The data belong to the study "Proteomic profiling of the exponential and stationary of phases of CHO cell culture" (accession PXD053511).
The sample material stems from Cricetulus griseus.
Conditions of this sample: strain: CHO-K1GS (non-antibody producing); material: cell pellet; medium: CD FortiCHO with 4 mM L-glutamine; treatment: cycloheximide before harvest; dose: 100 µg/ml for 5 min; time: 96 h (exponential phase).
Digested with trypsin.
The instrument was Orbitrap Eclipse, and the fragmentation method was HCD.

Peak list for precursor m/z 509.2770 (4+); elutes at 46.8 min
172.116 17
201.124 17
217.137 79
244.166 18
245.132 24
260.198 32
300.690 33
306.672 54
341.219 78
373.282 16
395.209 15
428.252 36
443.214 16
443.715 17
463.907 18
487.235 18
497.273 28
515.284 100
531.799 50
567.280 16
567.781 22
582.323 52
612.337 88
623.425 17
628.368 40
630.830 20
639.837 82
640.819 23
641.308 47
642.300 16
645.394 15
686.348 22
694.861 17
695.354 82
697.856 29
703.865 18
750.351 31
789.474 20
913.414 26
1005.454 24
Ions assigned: y(2) +LK at 260.198, y(3) +L at 373.282, y(5) +HL at 623.425, y(9)^2+ at 531.799, y(10)^2+ +T at 582.323, y(11)^2+ +D at 639.837, y(12)^2+ +Q at 703.865, b(4) at 428.252, b(5) +S at 515.284, b(6) +L at 628.368, y(11)-18^2+ at 630.830, y(12)-18^2+ at 694.861, y(12)-17^2+ at 695.354, b(5)-18 at 497.273, int. SL at 201.124
Proposed sequence: AKLDSLQDTGMNHHLLLK
Est. probability: 0.99
Molecular formula: C88H148N26O27S | Calculated mass: 2033.0728 Da | Share of listed intensity explained: 44% | Order not fixed by the main ion series: A1-D4, G10-H13, H14-L15, L17-K18
Probably mixed in: MLFKDDYPSSPPK, charge 3, m/z 508.92; its peaks: y(2) at 244.166, b(2) at 245.132, y(3) at 341.219, y(6) at 612.337, b(6) at 750.351, b(7) at 913.414, y(9) at 1005.454